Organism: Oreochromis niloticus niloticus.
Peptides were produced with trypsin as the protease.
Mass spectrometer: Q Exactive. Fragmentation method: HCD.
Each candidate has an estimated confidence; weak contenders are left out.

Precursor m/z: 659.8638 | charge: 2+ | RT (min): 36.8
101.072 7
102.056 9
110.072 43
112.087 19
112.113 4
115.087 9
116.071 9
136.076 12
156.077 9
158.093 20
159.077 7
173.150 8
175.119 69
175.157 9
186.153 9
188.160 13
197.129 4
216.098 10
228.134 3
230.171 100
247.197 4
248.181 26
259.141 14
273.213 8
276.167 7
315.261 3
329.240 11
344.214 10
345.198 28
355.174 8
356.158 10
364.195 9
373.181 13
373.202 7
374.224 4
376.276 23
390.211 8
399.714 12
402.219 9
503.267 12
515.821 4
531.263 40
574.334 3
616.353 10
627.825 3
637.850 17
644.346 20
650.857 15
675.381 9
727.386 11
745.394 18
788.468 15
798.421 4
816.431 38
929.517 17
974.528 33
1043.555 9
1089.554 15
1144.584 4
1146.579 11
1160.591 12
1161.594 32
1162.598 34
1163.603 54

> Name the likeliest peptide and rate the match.
[TMT6plex]-DGEITAINTR, probability 99%

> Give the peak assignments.
y1 175.119, y2 276.167, y3 390.211, y5 574.334, y6 675.381, y7 788.468, y9 974.528, b1 345.198, b2 402.219, b3 531.263, b4 644.346, b5 745.394, b6 816.431, b7 929.517, b8 1043.555, y1-17 158.093, y2-17 259.141, y3-17 373.181, b5-18 727.386, b6-18 798.421, a2 374.224, a3 503.267, a4 616.353, precursor-18^2 650.857, internal NT 216.098, internal IN 228.134, immonium E 102.056, immonium R-17 112.087, cleaved tag 230.171

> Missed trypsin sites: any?
No site was missed.

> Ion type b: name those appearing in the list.
b1, b2, b3, b4, b5, b6, b7 and b8.

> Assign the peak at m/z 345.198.
The peak at m/z 345.198 belongs to b1, i.e. the first residue (D), charge 1+.